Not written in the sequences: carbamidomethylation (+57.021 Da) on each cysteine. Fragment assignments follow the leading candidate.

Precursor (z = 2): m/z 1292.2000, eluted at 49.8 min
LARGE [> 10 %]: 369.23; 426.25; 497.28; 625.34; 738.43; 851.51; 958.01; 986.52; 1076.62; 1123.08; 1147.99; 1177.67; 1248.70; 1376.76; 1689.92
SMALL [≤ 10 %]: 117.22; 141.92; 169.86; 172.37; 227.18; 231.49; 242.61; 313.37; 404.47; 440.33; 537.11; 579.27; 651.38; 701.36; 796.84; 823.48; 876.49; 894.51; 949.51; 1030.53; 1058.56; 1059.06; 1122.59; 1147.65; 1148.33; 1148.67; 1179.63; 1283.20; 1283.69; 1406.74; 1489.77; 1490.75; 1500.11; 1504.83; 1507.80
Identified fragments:
  227.18 b2
  369.23 y3
  426.25 y4
  497.28 y5
  625.34 y6
  651.38 b8-18
  738.43 y7
  823.48 b10
  851.51 y8
  876.49 b11-18
  894.51 b11
  949.51 y20-17^2
  958.01 y20^2
  986.52 y21^2
  1058.56 y23^2
  1059.06 y23^2+i
  1076.62 y11
  1122.59 y25^2
  1177.67 y12
  1248.70 y13
  1283.20 precursor-18^2
  1283.69 precursor-17^2
  1376.76 y14
  1406.74 b16
  1489.77 b17-18
  1490.75 b17-17
  1504.83 y15
  1507.80 b17
  1689.92 y17
Leading candidate: LLLGAGSGPGAGQQQATPGALLQAGPPR (99%)
PTMs: none | Formula: C112H187N35O35 | Intensity explained: 83% | Bonds covered: 18 of 27 | Protein: U5 small nuclear ribonucleoprotein 40 kDa protein (SNRNP40, Q96DI7) | Position in protein: 24-51 | Species: Homo sapiens | Precursor neutral mass: 2582.385 Da | Order not fixed by the main ion series: G4-A5, G6-S7, P9-G10, G12-Q13, P18-A20, P26-R28

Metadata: Source species: Homo sapiens. Tandem mass spectra were obtained by HCD.